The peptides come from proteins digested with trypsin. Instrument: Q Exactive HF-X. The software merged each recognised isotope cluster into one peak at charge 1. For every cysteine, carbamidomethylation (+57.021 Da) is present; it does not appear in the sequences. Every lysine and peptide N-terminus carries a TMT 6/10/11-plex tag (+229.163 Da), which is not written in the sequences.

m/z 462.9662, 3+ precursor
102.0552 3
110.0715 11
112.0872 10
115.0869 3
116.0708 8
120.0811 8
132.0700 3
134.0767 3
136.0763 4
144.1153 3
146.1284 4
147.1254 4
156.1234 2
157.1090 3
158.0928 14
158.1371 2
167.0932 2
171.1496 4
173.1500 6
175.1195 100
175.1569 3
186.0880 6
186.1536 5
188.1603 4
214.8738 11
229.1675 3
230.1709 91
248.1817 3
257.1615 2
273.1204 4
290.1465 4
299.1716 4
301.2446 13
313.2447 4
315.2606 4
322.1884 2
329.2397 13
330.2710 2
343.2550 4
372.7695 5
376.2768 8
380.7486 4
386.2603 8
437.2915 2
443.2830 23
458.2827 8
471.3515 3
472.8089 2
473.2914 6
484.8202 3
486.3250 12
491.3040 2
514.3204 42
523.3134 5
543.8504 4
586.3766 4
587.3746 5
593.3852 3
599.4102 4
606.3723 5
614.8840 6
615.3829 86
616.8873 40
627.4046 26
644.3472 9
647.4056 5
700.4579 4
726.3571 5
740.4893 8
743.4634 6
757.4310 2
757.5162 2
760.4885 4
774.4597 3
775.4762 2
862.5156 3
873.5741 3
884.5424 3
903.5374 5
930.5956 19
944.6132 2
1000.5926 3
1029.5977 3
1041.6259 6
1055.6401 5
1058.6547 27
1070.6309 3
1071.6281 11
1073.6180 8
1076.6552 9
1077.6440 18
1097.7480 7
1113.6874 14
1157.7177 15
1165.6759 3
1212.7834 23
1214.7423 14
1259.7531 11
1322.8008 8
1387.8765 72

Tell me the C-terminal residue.
Arginine, written R.

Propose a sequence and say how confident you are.
VNALIKDR
Certainty: 0.99

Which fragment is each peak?
112.0872 → immonium R-NH3
157.1090 → y1-H2O+
158.0928 → y1-NH3+
175.1195 → y1+
230.1709 → tag ion
273.1204 → y2-NH3+
290.1465 → y2+
299.1716 → int. NAL
301.2446 → a1+
329.2397 → b1+
380.7486 → y4++
437.2915 → y5++
443.2830 → b2+
472.8089 → y6++
486.3250 → a3+
514.3204 → b3+
586.3766 → int. IKD
599.4102 → a4+
627.4046 → b4+
647.4056 → y3+
740.4893 → b5+
743.4634 → y4-NH3+
760.4885 → y4+
873.5741 → y5+
944.6132 → y6+
1041.6259 → y7-NH3+
1058.6547 → y7+
1097.7480 → b6+
1212.7834 → b7+

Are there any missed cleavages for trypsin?
1, after K6.

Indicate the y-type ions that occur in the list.
y1, y2, y3, y4, y5, y6 and y7.

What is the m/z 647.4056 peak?
Peak m/z 647.4056 -> y3+: the last 3 residues (KDR), charge 1+.

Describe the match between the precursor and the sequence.
Calculation gives m/z 462.9660, hence an error of +0.5 ppm.